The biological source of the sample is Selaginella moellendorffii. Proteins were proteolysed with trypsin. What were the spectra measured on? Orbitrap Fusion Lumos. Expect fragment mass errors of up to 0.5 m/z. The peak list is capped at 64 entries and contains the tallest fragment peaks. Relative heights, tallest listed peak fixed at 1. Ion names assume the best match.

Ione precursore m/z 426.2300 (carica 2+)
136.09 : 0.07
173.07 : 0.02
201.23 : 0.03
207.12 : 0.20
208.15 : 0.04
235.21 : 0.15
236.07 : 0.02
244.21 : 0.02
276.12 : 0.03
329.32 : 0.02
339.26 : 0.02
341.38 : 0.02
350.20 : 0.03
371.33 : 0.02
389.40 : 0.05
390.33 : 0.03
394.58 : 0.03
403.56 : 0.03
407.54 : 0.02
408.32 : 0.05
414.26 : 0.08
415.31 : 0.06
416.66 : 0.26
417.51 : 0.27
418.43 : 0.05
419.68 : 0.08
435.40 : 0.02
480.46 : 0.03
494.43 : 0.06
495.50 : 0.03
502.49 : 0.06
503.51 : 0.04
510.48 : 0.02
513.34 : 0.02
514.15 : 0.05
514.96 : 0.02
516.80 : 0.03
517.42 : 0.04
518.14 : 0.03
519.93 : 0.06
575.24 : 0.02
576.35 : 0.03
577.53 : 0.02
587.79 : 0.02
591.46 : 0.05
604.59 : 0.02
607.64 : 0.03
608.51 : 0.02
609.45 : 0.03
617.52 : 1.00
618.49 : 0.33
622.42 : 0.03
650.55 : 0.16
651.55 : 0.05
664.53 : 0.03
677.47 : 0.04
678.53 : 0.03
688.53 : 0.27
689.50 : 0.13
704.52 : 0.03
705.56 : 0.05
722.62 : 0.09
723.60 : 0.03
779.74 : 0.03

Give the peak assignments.
y3 +LEK 389.40, y4 +L 502.49, y5 +D 617.52, y6 +A 688.53, b2 +YA 235.21, b3 +D 350.20, b5 +LL 576.35, b6 +E 705.56, y3-18 371.33, a2 207.12, a4 435.40, a6 677.47, p-18^2 417.51, y5 isotope 618.49, y6 isotope 689.50

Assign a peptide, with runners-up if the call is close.
1) YADLLEK, probability 0.98

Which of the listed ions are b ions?
b2, b3, b5 and b6.

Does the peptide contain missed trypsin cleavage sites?
No missed cleavages.

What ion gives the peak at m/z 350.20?
m/z 350.20 is assigned as b3, that is, the first 3 residues (YAD), charge 1+.